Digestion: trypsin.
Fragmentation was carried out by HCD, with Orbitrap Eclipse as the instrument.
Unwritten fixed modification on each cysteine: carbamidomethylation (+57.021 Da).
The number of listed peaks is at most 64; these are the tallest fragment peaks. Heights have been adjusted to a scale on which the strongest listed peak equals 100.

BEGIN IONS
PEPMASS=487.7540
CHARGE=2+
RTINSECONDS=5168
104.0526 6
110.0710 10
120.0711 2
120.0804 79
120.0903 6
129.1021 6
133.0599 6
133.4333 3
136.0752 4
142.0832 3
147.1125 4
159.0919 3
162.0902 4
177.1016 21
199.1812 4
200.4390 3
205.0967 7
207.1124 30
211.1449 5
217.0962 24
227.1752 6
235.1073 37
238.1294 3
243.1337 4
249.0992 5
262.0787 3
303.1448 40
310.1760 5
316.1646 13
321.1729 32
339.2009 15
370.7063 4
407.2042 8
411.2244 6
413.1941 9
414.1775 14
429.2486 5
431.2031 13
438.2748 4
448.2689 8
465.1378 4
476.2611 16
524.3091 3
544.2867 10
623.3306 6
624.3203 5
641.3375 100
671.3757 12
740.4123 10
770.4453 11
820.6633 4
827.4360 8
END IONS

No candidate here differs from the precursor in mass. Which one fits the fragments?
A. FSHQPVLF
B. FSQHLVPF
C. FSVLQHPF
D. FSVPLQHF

Candidate D.

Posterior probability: 99%
Annotated peaks:
m/z 110.0710: imm. H
m/z 120.0804: imm. F
m/z 207.1124: a2
m/z 211.1449: int. PL
m/z 217.0962: b2-H2O
m/z 235.1073: b2
m/z 303.1448: y2
m/z 316.1646: b3-H2O
m/z 321.1729: y5++
m/z 339.2009: int. PLQ
m/z 370.7063: y6++
m/z 413.1941: y3-H2O
m/z 414.1775: y3-NH3
m/z 431.2031: y3
m/z 476.2611: int. PLQH
m/z 544.2867: y4
m/z 641.3375: y5
m/z 740.4123: y6
m/z 827.4360: y7